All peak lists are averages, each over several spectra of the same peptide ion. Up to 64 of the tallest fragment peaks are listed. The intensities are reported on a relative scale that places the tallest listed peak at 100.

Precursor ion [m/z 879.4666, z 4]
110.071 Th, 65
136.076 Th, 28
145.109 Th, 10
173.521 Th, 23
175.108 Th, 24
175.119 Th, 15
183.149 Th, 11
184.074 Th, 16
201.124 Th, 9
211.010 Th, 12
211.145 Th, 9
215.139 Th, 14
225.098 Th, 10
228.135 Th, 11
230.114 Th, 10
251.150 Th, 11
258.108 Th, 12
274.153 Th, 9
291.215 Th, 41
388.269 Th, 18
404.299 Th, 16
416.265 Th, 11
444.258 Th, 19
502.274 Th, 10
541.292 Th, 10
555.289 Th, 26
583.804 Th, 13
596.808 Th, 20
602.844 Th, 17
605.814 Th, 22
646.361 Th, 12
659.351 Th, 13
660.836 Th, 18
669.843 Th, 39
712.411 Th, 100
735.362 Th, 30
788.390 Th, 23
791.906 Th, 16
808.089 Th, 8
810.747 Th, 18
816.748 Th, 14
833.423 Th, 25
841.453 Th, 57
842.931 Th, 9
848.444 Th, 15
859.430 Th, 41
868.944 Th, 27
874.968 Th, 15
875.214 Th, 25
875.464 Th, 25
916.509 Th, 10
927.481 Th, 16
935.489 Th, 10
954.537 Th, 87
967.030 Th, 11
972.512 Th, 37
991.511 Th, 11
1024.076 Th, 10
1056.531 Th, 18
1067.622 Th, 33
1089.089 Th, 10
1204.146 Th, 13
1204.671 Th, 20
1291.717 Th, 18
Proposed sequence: [iTRAQ4plex]-EGISQEALHTQMLTAVQEISHLIEPLANAAR
How sure: 99%
PTMs: an iTRAQ 4-plex tag on the N-terminus; Molecular formula: C149[13C]3H252N43[15N]O49S; Calculated monoisotopic mass: 3513.8372 Da; Cleavages seen: 22 of 30
Labelled peaks: [(175.119, "y1"), (502.274, "y5"), (712.411, "y7"), (841.453, "y8"), (954.537, "y9"), (1067.622, "y10"), (1204.671, "y11"), (602.844, "y11 2+"), (1291.717, "y12"), (646.361, "y12 2+"), (916.509, "y17 2+"), (967.030, "y18 2+"), (1089.089, "y20 2+"), (848.444, "y23 3+"), (274.153, "b1"), (444.258, "b3"), (659.351, "b5"), (788.390, "b6"), (859.430, "b7"), (972.512, "b8"), (555.289, "b9 2+"), (605.814, "b10 2+"), (669.843, "b11 2+"), (735.362, "b12 2+"), (791.906, "b13 2+"), (927.481, "b16 2+"), (991.511, "b17 2+"), (816.748, "b21 3+"), (596.808, "b10-H2O 2+"), (660.836, "b11-H2O 2+"), (833.423, "b14-H2O 2+"), (868.944, "b15-H2O 2+"), (416.265, "a3"), (874.968, "precursor-H2O 4+"), (875.214, "precursor-NH3 4+"), (183.149, "internal PL-CO"), (201.124, "internal IS"), (211.145, "internal PL"), (215.139, "internal LT"), (225.098, "internal SH"), (228.135, "internal VQ"), (230.114, "internal TQ"), (251.150, "internal LH"), (258.108, "internal QE"), (110.071, "Imm-H"), (145.109, "whole tag"), (875.464, "precursor-NH3 4+ M+1")]

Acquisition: The material is from Plasmodium falciparum. Method used for fragmentation: HCD.